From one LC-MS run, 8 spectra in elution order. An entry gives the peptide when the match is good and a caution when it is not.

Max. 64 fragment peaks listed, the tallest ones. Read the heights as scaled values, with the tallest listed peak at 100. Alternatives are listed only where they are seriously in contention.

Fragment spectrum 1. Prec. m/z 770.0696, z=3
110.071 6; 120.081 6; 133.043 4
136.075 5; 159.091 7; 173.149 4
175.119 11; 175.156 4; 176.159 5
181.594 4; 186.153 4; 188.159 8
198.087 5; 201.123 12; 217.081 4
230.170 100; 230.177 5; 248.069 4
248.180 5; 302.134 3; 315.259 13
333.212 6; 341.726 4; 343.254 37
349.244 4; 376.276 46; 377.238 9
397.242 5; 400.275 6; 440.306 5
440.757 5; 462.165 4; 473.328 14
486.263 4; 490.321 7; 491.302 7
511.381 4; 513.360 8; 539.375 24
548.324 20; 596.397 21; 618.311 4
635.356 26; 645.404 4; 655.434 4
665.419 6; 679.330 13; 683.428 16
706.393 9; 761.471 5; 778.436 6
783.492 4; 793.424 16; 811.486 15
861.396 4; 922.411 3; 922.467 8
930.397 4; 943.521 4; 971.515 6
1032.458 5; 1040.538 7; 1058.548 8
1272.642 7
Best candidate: (tmt)-LPVGSQC(cam)SVDLESASGDK(tmt) with an M+1 precursor
Estimated probability: 0.99
Other possibilities: none found
Fragment assignments: y1 +K(tmt) (376.276), y2 +D (491.302), y3 +G (548.324), y4 +S (635.356), y5 +A (706.393), y6 +S (793.424), y7 +E (922.467), b1 +(tmt)-L (343.254), b2 +P (440.306), b3 +V (539.375), b4 +G (596.397), b5 +S (683.428), b6 +Q (811.486), b7 +C(cam) (971.515), b8 +S (1058.548), b10 +VD (1272.642), b5-H2O (665.419), b8-H2O (1040.538), a1 (315.259), a3 (511.381), a5 (655.434), a6 (783.492), a7 (943.521), int(ES) (217.081), int(C(cam)S) (248.069), int(SVD) (302.134), int(C(cam)SVD) (462.165), C(cam) immonium (133.043), cleaved tag (230.170)

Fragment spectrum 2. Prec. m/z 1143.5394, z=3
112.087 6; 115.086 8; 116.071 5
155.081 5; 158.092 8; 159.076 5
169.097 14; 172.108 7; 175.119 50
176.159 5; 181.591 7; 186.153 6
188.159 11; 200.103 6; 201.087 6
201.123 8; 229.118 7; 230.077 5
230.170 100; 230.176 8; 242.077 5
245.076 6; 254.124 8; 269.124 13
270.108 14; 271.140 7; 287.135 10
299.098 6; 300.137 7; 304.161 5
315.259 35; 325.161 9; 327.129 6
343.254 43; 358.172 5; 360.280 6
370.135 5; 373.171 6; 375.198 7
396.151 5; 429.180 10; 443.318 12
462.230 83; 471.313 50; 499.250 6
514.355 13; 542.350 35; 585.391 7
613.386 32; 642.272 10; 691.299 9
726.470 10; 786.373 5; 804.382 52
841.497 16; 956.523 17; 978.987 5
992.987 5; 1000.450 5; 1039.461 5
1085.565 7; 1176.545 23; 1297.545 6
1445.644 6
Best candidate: (tmt)-LQAALDDEEAGGRPAMEPGN(deam)GSLDLGGDSAER
Estimated probability: 0.90
Other possibilities: none found
Fragment assignments: y1 +R (175.119), y2 +E (304.161), y3 +A (375.198), y4 +S (462.230), y7 +GGD (691.299), y8 +L (804.382), y12 (1176.545), y15 +PGN(deam) (1445.644), b1 +(tmt)-L (343.254), b2 +Q (471.313), b3 +A (542.350), b4 +A (613.386), b5 +L (726.470), b6 +D (841.497), b7 +D (956.523), b8 +E (1085.565), y1-NH3 (158.092), y2-NH3 (287.135), y3-NH3 (358.172), y8-H2O (786.373), a1 (315.259), a2 (443.318), a3 (514.355), a4 (585.391), int(PG) (155.081), int(SA) (159.076), int(PA) (169.097), int(QA-CO) (172.108), int(QA) (200.103), int(EA) (201.087), int(SL) (201.123), int(LD) (229.118), int(GN(deam)G) (230.077), int(DE) (245.076), int(PGN(deam)) (270.108), int(QAA) (271.140), int(PAM) (300.137), int(PGN(deam)G) (327.129), int(N(deam)GSL) (373.171), int(PAME) (429.180), R-NH3 immonium (112.087), cleaved tag (230.170)

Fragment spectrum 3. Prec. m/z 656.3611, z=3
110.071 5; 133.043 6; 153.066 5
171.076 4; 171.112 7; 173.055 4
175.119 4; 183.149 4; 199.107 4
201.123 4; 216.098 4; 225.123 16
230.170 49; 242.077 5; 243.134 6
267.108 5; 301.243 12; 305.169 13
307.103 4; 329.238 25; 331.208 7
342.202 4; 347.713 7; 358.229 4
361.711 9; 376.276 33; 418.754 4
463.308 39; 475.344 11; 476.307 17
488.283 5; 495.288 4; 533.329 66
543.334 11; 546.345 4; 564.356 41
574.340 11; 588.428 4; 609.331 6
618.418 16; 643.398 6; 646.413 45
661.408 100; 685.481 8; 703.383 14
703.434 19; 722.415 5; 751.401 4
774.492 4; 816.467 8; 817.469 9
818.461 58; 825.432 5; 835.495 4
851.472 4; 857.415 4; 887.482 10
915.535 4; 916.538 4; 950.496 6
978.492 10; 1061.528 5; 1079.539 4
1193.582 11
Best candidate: (tmt)-VFGIGDC(cam)TNLPTSK(tmt)
Estimated probability: 0.99
Other possibilities: none found
Fragment assignments: y1 +K(tmt) (376.276), y2 +S (463.308), y3 +T (564.356), y4 +P (661.408), y4^2+ (331.208), y5 +L (774.492), b1 +(tmt)-V (329.238), b2 +F (476.307), b3 +G (533.329), b4 +I (646.413), b5 +G (703.434), b6 +D (818.461), b7 +C(cam) (978.492), b8 +T (1079.539), b9 +N (1193.582), y3-H2O (546.345), y4-H2O (643.398), b8-H2O (1061.528), a1 (301.243), a4 (618.418), a7 (950.496), int(GI) (171.112), int(GD) (173.055), int(PT) (199.107), int(TN) (216.098), C(cam) immonium (133.043), cleaved tag (230.170)

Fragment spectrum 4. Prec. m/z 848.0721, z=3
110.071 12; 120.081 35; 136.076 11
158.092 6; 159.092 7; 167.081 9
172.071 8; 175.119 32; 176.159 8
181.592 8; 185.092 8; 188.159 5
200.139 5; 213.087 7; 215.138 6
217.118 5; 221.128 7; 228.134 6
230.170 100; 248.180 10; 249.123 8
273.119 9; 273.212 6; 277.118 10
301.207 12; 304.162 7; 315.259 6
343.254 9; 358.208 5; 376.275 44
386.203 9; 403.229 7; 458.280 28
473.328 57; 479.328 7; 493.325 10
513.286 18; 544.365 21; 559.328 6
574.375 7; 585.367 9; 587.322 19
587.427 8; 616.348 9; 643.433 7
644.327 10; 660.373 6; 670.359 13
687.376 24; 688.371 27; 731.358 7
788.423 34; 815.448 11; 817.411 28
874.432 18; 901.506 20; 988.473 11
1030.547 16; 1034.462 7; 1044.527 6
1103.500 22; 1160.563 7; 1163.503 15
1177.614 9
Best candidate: (tmt)-LDETEGNDC(cam)TFEITGNIVER with an M+1 precursor
Estimated probability: 0.99
Other possibilities: none found
Fragment assignments: y1 +R (175.119), y2 +E (304.162), y3 +V (403.229), y6 +GNI (687.376), y7 +T (788.423), y8 +I (901.506), y9 +E (1030.547), y10 +F (1177.614), b1 +(tmt)-L (343.254), b2 +D (458.280), b3 +E (587.322), b4 +T (688.371), b5 +E (817.411), b6 +G (874.432), b7 +N (988.473), b8 +D (1103.500), y1-NH3 (158.092), y3-NH3 (386.203), b4-H2O (670.359), a1 (315.259), a3 (559.328), a4 (660.373), int(GN) (172.071), int(NI-CO) (200.139), int(IT) (215.138), int(TF-CO) (221.128), int(NI) (228.134), int(TF) (249.123), int(TGN) (273.119), int(FE) (277.118), F immonium (120.081), cleaved tag (230.170)

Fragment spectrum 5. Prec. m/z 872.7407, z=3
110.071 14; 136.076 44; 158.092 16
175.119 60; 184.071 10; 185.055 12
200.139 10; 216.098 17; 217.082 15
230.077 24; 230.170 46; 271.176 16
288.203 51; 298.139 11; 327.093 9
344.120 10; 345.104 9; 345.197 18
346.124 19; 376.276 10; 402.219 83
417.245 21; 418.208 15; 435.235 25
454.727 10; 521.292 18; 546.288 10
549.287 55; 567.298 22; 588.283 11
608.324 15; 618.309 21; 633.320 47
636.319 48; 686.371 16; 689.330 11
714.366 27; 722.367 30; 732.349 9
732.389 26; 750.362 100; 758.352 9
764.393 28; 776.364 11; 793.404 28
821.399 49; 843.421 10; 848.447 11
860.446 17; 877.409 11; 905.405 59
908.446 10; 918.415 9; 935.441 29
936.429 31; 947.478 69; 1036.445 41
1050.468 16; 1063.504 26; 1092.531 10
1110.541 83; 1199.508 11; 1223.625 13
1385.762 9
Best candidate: (tmt)-GDFSNANN(deam)NDNIYSQVSEELR
Estimated probability: 0.65
Other possibilities: (tmt)-GDFSNAN(deam)NNDNIYSQVSEELR [0.30]
Fragment assignments, assuming the first: y1 +R (175.119), y2 +L (288.203), y3 +E (417.245), y4 +E (546.288), y5 +S (633.320), y6 +V (732.389), y7 +Q (860.446), y8 +S (947.478), y9 +Y (1110.541), y10 +I (1223.625), b2 +(tmt)-GD (402.219), b3 +F (549.287), b4 +S (636.319), b5 +N (750.362), b6 +A (821.399), b7 +N (935.441), b8 +N(deam) (1050.468), y1-NH3 (158.092), y2-NH3 (271.176), y7-NH3 (843.421), y9-H2O (1092.531), b4-H2O (618.309), b5-H2O (732.349), b7-NH3 (918.415), a3 (521.292), a4 (608.324), a5 (722.367), a6 (793.404), int(SQ) (216.098), int(SE) (217.082), int(NN(deam)) (230.077), int(NN(deam)N) (344.120), int(N(deam)ND) (345.104), int(SEE) (346.124), Y immonium (136.076), cleaved tag (230.170)

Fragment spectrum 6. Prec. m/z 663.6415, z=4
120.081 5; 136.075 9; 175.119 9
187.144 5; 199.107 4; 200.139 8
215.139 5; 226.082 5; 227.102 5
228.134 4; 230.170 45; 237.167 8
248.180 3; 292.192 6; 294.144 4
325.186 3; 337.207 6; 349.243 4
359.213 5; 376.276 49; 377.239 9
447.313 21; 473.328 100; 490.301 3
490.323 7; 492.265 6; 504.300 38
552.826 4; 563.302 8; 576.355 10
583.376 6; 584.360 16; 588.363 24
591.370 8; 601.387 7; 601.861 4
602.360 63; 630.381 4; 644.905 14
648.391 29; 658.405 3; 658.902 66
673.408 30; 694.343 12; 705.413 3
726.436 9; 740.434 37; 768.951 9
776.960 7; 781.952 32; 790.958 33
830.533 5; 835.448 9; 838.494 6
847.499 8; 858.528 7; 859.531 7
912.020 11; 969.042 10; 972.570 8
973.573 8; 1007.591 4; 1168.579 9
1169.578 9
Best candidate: (tmt)-EGFSK(tmt)PVIYTLENIQPK(tmt) with an M+1 precursor
Estimated probability: 0.99
Other possibilities: none found
Fragment assignments: y1 +K(tmt) (376.276), y2 +P (473.328), y2^2+ (237.167), y3 +Q (601.387), b1 +(tmt)-E (359.213), b3 +GF (563.302), b5 +SK(tmt) (1007.591), b5^2+ (504.300), b6^2+ +P (552.826), b7^2+ +V (602.360), b8^2+ +I (658.902), b9^2+ +Y (740.434), b10^2+ +T (790.958), b11^2+ +L (847.499), b12^2+ +E (912.020), b13^2+ +N (969.042), y3-H2O (583.376), y3-NH3 (584.360), b10-H2O^2+ (781.952), b11-H2O^2+ (838.494), int(TL-CO) (187.144), int(NI-CO) (200.139), int(TL) (215.139), int(NI) (228.134), F immonium (120.081), Y immonium (136.075), cleaved tag (230.170)

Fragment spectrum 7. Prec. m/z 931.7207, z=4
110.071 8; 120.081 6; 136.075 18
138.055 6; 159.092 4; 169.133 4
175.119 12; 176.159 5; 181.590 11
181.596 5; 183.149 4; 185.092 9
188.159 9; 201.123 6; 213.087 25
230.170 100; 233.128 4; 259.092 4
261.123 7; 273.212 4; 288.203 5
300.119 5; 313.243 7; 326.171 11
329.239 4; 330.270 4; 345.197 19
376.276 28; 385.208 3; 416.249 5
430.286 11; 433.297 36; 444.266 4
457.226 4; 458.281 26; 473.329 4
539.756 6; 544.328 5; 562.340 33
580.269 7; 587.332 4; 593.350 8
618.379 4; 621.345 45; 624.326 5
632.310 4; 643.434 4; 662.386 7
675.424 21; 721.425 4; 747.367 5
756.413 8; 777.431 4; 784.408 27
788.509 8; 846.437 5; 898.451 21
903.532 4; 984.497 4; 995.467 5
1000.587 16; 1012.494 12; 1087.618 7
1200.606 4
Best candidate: (tmt)-DIYYNNM(ox)EEVC(cam)GGDK(tmt)PYLSPDILEGK(tmt) with an M+1 precursor
Estimated probability: 0.95
Other possibilities: none found
Fragment assignments: y1 +K(tmt) (376.276), y2 +G (433.297), y3 +E (562.340), y4 +L (675.424), y5 +I (788.509), y6 +D (903.532), y7 +P (1000.587), y8 +S (1087.618), b1 +(tmt)-D (345.197), b2 +I (458.281), b3 +Y (621.345), b4 +Y (784.408), b5 +N (898.451), b6 +N (1012.494), y3-H2O (544.328), b6-NH3 (995.467), a2 (430.286), a3 (593.350), a4 (756.413), a6 (984.497), int(SP) (185.092), int(LS) (201.123), int(PD) (213.087), int(PY-CO) (233.128), int(EE) (259.092), int(PY) (261.123), int(SPD) (300.119), int(PDI) (326.171), int(GGDK(tmt)) (587.332), int(K(tmt)PY) (618.379), Y immonium (136.075), cleaved tag (230.170)

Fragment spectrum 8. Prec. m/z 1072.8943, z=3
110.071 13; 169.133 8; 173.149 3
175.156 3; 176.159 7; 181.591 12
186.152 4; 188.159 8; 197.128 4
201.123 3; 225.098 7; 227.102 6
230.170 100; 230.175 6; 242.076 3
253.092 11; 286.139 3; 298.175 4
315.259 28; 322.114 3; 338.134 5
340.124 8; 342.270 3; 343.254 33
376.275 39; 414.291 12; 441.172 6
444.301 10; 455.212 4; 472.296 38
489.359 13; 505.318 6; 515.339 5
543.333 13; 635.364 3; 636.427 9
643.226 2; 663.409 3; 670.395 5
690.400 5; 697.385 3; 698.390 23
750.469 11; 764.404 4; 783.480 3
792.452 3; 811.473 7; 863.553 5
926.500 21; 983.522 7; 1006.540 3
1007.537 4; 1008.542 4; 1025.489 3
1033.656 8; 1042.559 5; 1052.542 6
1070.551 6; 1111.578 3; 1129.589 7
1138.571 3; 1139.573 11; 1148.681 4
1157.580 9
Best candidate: (tmt)-IEPELDGSSPVTSHDSSTN(deam)GLINFIK(tmt)
Estimated probability: 0.90
Other possibilities: none found
Fragment assignments: y1 +K(tmt) (376.275), y2 +I (489.359), y3 +F (636.427), y4 +N (750.469), y5 +I (863.553), y7 +GL (1033.656), y8 +N(deam) (1148.681), b1 +(tmt)-I (343.254), b2 +E (472.296), b4 +PE (698.390), b5 +L (811.473), b6 +D (926.500), b7 +G (983.522), b8 +S (1070.551), b9 +S (1157.580), b8-H2O (1052.542), b9-H2O (1139.573), a1 (315.259), a2 (444.301), a4 (670.395), a5 (783.480), a8 (1042.559), a9 (1129.589), int(PV-CO) (169.133), int(PV) (197.128), int(VT) (201.123), int(SH) (225.098), int(EP) (227.102), int(HD) (253.092), int(LDG) (286.139), int(PVT) (298.175), int(SHD-H2O) (322.114), int(SHD) (340.124), int(TSHD) (441.172), int(PELD) (455.212), H immonium (110.071), cleaved tag (230.170)

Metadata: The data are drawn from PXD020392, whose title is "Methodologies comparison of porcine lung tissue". The sample is from Sus scrofa domesticus. Lung proteins extracted by boiling in SDS/NP-40 lysis buffer, BCA and in-gel quantitation, TMT 11-plex labelling, peptide fractionation, Orbitrap LC-MS with MS2, SPS-MS3 or RTS-MS3 acquisition. Sample conditions: material: lung tissue; tmt mix: control and hydrogen sulfide inhalation lung samples; fraction: fraction 4. Cleavage enzyme: trypsin. Mass spectrometer Orbitrap Fusion Lumos, fragmentation HCD.